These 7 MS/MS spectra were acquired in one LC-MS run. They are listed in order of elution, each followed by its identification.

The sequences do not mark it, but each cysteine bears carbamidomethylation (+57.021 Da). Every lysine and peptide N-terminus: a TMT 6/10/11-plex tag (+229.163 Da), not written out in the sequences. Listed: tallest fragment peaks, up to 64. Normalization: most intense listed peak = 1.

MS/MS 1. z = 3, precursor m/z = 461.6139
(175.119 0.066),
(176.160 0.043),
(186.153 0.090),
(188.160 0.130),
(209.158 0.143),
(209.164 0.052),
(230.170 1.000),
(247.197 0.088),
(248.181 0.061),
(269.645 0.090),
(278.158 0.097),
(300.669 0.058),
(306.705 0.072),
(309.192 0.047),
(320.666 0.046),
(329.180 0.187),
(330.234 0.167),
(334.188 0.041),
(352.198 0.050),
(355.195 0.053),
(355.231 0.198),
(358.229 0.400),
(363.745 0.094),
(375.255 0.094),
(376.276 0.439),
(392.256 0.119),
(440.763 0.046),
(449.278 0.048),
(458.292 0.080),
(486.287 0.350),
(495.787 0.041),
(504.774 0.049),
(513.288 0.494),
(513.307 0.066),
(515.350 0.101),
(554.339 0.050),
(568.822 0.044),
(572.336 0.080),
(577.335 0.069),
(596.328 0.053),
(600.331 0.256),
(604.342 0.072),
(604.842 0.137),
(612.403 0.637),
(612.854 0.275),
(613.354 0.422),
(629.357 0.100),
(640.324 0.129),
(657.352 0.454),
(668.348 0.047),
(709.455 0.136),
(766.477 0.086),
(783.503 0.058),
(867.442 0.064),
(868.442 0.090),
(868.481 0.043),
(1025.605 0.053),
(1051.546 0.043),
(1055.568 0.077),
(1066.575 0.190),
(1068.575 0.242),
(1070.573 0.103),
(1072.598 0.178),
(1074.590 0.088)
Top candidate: QQNGPPRK 99%
Modifications: only the fixed ones; Species: Homo sapiens; Order not shown by the fragments: P5-R7
Fragment assignments:
376.276,y1+
363.745,y4++
783.503,y5+
392.256,y5++
449.278,y6++
1025.605,y7+
513.307,y7++
358.229,b1+
486.287,b2+
600.331,b3+
657.352,b4+
515.350,y2-NH3+
612.403,y3-NH3+
306.705,y3-NH3++
709.455,y4-NH3+
355.231,y4-NH3++
766.477,y5-NH3+
440.763,y6-NH3++
640.324,b4-NH3+
330.234,a1+
458.292,a2+
572.336,a3+
629.357,a4+
230.170,tag ion

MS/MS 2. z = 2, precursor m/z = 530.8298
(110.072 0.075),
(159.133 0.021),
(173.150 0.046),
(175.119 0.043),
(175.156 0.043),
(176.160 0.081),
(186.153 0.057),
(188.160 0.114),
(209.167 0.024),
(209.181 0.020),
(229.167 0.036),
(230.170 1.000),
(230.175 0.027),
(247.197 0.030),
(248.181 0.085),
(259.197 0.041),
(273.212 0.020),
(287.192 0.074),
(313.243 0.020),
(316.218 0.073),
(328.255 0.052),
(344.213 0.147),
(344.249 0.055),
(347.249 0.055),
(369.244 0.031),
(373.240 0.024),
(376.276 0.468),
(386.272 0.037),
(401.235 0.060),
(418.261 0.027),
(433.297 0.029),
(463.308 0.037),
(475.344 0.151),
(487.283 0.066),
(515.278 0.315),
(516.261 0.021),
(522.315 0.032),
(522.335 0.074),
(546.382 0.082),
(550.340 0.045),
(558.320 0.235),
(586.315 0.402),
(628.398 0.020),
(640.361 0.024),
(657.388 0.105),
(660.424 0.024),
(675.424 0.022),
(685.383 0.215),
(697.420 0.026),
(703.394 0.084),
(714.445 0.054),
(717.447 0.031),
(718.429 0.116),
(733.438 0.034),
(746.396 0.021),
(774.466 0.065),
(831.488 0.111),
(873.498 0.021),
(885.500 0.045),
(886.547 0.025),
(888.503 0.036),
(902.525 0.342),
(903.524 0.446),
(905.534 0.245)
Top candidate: GGGNAVK 99%
Modifications: only the fixed ones; Species: Homo sapiens; Order not shown by the fragments: none
Fragment assignments:
376.276,y1+
475.344,y2+
546.382,y3+
660.424,y4+
717.447,y5+
774.466,y6+
287.192,b1+
344.213,b2+
401.235,b3+
515.278,b4+
586.315,b5+
685.383,b6+
259.197,a1+
316.218,a2+
373.240,a3+
487.283,a4+
558.320,a5+
657.388,a6+
522.315,precursor-NH3++
230.170,tag ion

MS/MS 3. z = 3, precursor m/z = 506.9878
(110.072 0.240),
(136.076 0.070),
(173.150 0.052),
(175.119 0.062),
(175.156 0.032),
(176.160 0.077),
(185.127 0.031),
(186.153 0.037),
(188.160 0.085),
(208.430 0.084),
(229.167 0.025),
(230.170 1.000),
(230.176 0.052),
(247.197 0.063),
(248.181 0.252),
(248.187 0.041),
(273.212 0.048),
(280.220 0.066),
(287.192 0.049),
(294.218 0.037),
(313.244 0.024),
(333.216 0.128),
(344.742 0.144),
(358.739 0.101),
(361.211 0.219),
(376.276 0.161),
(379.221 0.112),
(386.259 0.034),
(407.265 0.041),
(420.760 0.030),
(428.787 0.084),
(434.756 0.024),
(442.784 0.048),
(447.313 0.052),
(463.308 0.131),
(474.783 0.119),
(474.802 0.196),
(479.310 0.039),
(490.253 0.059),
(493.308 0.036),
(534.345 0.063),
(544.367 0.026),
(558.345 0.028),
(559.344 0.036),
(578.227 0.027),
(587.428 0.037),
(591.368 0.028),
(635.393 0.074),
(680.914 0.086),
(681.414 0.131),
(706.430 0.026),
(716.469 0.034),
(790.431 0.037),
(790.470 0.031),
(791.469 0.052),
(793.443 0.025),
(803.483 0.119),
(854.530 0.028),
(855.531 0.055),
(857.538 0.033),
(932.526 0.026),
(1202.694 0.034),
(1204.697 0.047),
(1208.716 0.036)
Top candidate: KEPATASK 99%
Modifications: only the fixed ones; Species: Homo sapiens; Order not shown by the fragments: none
Fragment assignments:
376.276,y1+
463.308,y2+
534.345,y3+
635.393,y4+
706.430,y5+
803.483,y6+
932.526,y7+
587.428,b1+
294.218,b1++
716.469,b2+
358.739,b2++
407.265,b3++
442.784,b4++
493.308,b5++
230.170,tag ion

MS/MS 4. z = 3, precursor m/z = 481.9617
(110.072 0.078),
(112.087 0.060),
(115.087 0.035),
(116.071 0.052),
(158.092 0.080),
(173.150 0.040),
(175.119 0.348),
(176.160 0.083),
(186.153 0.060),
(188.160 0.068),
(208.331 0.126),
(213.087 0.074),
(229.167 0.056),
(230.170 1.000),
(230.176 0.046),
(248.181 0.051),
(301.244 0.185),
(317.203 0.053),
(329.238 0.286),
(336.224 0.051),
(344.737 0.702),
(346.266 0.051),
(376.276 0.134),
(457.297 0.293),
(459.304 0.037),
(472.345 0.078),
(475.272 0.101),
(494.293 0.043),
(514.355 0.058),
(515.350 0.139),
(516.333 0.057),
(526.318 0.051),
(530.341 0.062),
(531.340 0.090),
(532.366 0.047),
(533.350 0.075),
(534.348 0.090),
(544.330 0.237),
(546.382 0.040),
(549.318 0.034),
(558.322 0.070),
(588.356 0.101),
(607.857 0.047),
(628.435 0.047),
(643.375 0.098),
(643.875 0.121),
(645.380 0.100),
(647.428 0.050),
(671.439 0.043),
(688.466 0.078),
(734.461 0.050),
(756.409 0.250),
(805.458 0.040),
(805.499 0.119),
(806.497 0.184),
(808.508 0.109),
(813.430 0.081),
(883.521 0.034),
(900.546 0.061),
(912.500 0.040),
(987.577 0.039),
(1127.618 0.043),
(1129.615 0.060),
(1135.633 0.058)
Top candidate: VQSPDGVKR 99%
Modifications: only the fixed ones; Species: Homo sapiens; Order not shown by the fragments: P4-D5
Fragment assignments:
175.119,y1+
688.466,y4+
344.737,y4++
900.546,y6+
987.577,y7+
494.293,y7++
558.322,y8++
329.238,b1+
457.297,b2+
544.330,b3+
756.409,b5+
813.430,b6+
912.500,b7+
158.092,y1-NH3+
515.350,y2-NH3+
671.439,y4-NH3+
336.224,y4-NH3++
883.521,y6-NH3+
549.318,y8-H2O++
526.318,b3-H2O+
301.244,a1+
516.333,a3+
213.087,internal PD
514.355,internal GVK
112.087,Imm-R-NH3
230.170,tag ion

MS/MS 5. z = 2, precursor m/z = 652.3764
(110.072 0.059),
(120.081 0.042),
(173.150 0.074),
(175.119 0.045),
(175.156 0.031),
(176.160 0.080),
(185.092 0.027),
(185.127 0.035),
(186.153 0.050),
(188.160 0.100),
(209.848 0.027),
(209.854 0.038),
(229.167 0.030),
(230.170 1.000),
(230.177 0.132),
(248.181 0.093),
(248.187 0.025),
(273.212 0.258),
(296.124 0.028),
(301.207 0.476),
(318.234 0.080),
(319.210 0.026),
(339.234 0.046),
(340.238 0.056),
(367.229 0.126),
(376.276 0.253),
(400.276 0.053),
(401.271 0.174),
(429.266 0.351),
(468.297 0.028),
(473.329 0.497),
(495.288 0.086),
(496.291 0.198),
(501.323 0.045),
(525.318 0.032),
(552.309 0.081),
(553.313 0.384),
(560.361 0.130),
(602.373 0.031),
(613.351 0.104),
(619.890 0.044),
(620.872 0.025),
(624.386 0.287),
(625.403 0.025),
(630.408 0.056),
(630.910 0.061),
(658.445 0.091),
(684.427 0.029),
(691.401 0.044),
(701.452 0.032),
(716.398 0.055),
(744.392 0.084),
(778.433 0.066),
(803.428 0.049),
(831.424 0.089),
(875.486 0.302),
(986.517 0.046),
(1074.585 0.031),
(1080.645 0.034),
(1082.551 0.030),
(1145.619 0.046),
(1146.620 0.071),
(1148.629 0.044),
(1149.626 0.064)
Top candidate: AQPSMSPK 99%
Modifications: only the fixed ones; Species: Homo sapiens; Order not shown by the fragments: none
Fragment assignments:
376.276,y1+
473.329,y2+
560.361,y3+
691.401,y4+
778.433,y5+
875.486,y6+
301.207,b1+
429.266,b2+
613.351,b4+
744.392,b5+
831.424,b6+
986.517,y7-NH3+
273.212,a1+
401.271,a2+
716.398,a5+
803.428,a6+
185.092,internal PS
230.170,tag ion

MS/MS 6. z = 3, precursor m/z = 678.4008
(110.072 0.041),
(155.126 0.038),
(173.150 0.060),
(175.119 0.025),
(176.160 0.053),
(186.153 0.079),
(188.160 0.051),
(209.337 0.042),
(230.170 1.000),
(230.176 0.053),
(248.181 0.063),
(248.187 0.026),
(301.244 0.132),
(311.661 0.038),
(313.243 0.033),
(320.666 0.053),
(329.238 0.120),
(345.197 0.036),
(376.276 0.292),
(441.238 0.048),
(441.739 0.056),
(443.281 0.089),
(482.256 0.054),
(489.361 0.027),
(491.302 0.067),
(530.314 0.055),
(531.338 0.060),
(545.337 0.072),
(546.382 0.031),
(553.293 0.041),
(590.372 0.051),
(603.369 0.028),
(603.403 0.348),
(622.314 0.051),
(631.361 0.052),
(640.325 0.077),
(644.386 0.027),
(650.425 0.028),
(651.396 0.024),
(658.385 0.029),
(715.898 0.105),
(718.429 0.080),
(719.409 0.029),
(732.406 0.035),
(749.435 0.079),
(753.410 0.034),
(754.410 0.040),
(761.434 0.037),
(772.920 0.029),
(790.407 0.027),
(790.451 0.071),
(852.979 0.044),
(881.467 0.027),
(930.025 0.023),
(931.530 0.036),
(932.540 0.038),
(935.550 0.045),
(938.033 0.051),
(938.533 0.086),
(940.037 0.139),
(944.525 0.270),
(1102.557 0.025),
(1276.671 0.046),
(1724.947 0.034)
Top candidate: VNSTTKPEDGGLK 99%
Modifications: only the fixed ones; Species: Homo sapiens; Order not shown by the fragments: P7-E8
Fragment assignments:
376.276,y1+
489.361,y2+
546.382,y3+
603.403,y4+
718.429,y5+
944.525,y7+
651.396,y8++
852.979,y12++
329.238,b1+
443.281,b2+
530.314,b3+
631.361,b4+
732.406,b5+
545.337,b6++
658.385,b8++
715.898,b9++
772.920,b11++
301.244,a1+
603.369,a4+
230.170,tag ion

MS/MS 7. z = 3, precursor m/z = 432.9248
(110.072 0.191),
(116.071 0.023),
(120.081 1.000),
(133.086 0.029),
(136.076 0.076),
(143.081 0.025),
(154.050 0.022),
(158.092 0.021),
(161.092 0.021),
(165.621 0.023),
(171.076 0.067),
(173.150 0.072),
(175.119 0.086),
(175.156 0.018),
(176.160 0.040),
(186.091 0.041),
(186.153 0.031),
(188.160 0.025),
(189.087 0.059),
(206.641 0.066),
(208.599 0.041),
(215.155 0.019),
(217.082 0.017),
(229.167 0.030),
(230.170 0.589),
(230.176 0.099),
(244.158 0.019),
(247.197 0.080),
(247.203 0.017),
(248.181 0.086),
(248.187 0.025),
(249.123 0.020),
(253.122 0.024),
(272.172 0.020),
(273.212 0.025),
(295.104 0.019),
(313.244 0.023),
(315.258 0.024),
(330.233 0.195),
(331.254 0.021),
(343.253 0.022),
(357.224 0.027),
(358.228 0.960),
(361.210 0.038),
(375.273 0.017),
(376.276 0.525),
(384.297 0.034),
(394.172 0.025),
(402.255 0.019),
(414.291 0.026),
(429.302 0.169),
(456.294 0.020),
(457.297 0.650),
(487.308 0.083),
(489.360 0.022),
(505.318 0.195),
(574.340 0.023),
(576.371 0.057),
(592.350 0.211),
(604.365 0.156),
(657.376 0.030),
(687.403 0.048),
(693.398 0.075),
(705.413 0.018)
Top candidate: QVFTSEK 99%
Modifications: only the fixed ones; Species: Homo sapiens; Order not shown by the fragments: none
Fragment assignments:
376.276,y1+
505.318,y2+
592.350,y3+
693.398,y4+
358.228,b1+
457.297,b2+
604.365,b3+
705.413,b4+
487.308,y2-H2O+
244.158,y2-H2O++
574.340,y3-H2O+
687.403,b4-H2O+
330.233,a1+
429.302,a2+
576.371,a3+
161.092,internal TS-CO
171.076,internal TS-H2O
189.087,internal TS
217.082,internal SE
249.123,internal FT
120.081,Imm-F
230.170,tag ion

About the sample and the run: Sample source (organism): Homo sapiens. Conditions of this sample: run type: fraction series; material: cells; fraction: 5. Proteolytic enzyme: trypsin. Mass spectrometer: Q Exactive HF. Fragmentation method: HCD.